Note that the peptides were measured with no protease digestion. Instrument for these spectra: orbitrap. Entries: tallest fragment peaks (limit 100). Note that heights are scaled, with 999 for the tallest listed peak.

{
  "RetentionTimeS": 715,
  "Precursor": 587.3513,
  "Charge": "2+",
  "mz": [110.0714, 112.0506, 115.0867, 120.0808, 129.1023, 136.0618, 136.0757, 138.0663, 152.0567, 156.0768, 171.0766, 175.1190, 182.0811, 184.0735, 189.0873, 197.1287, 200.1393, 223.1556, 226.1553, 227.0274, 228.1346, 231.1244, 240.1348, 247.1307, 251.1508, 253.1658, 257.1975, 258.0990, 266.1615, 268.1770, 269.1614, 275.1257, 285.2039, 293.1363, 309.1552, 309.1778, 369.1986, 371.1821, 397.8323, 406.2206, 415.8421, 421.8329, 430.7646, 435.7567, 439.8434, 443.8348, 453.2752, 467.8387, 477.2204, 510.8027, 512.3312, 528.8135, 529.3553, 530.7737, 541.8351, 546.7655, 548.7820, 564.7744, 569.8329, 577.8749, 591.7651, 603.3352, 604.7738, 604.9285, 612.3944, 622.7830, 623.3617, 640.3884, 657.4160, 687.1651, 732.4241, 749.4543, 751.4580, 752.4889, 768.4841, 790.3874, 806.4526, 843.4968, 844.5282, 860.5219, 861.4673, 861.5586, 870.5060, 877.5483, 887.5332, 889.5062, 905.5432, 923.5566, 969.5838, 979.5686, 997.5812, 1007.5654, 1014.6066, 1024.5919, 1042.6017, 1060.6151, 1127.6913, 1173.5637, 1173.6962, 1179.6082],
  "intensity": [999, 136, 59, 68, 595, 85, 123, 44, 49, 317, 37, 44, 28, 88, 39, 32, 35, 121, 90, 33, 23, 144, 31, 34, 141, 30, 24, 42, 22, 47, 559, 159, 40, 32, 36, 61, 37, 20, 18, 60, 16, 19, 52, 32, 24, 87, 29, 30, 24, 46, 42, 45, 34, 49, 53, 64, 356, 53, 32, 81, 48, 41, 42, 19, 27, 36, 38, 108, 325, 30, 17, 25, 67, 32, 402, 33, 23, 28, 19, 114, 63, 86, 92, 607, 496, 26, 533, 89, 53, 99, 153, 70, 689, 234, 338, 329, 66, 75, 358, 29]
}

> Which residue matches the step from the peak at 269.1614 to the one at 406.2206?
A difference of 137.0592 is observed; it matches histidine (H), residue mass 137.0589.

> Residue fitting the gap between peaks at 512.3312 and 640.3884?
With a residue mass of 128.0586, glutamine (Q) matches the gap of 128.0572.

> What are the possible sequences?
1) KRVQQKHHL [0.99]

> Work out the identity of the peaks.
269.1614: y2+
406.2206: y3+
889.5062: y7+
285.2039: b2+
512.3312: b4+
640.3884: b5+
768.4841: b6+
905.5432: b7+
453.2752: b7++
1042.6017: b8+
251.1508: y2-H2O+
268.1770: b2-NH3+
623.3617: b5-NH3+
751.4580: b6-NH3+
887.5332: b7-H2O+
1024.5919: b8-H2O+
612.3944: a5+
877.5483: a7+
1014.6066: a8+
1173.6962: parent+
110.0714: Imm-H

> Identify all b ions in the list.
b2, b4, b5, b6, b7 and b8.